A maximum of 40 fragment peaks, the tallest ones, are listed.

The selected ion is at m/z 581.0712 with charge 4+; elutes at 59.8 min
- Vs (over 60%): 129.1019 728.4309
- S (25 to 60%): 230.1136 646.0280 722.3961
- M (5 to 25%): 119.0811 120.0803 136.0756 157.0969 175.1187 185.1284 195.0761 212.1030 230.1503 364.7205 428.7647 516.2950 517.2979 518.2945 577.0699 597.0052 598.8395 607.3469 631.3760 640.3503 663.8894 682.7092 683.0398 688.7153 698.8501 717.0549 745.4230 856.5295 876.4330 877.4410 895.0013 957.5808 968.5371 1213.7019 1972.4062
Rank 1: GVTQFGNKYIQQTKPLTLER (near certain)
PTMs: none
Elemental formula: C104H169N29O31
Error: +0.8 ppm
Matched intensity: 78%
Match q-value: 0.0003
Source protein: Cleavage and polyadenylation specificity factor subunit 5 (NUDT21, O43809)
Position in protein: 16-35
Species: Homo sapiens
Annotation: [(175.1187, "y1"), (518.2945, "y4"), (631.3760, "y5"), (728.4309, "y6"), (364.7205, "y6++"), (856.5295, "y7"), (428.7647, "y7++"), (957.5808, "y8"), (1213.7019, "y10"), (607.3469, "y10++"), (663.8894, "y11++"), (745.4230, "y12++"), (895.0013, "y15++"), (597.0052, "y15+++"), (968.5371, "y16++"), (646.0280, "y16+++"), (688.7153, "y17+++"), (722.3961, "y18+++"), (157.0969, "b2"), (598.8395, "y10-NH3++"), (129.1019, "a2"), (230.1503, "a3"), (212.1030, "int TQ-H2O"), (230.1136, "int TQ"), (120.0803, "Imm-F"), (136.0756, "Imm-Y")]

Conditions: organism=Homo sapiens. Recorded for this sample: strain: HepG2; material: cell lysate; extract: RNA pulldown, in-gel tryptic digest. The protease here was trypsin. Mass spectrometer Orbitrap Fusion, fragmentation HCD.